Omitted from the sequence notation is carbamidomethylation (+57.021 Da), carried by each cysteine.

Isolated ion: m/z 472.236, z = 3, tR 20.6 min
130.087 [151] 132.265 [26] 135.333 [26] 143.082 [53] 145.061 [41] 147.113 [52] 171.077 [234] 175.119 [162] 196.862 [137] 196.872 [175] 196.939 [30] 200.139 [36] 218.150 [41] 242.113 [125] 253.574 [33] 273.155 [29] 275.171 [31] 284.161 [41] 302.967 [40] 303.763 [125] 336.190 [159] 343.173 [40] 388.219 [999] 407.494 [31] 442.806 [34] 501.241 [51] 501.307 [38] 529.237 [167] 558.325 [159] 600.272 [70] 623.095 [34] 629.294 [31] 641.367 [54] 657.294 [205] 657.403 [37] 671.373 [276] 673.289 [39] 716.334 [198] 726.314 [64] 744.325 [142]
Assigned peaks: y1-17 130.087; internal-P(+15.99)G-28 143.082; internal-GS 145.061; y1 147.113; internal-P(+15.99)G 171.077; y2-18 200.139; y2 218.150; internal-P(+15.99)GA 242.113; y3 275.171; internal-P(+15.99)GI 284.161; y7^2 336.190; b3 343.173; y4 388.219; a5 501.241; y5 501.307; b5 529.237; y6 558.325; b6 600.272; b7 657.294; y7 671.373; a8 716.334; b8-18 726.314; b8 744.325
Best candidate: GERGEAGSP(+15.99)GIP(+15.99)GAK, high, 90%
Elemental formula: C57H95N19O23
Intensity explained: 76%
Bonds covered: 11 of 14
Residues the ladder does not order: G1-R3, G4-E5

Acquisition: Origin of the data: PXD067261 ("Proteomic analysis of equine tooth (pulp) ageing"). Organism: Equus caballus. enzyme=trypsin. Which instrument? Q Exactive HF.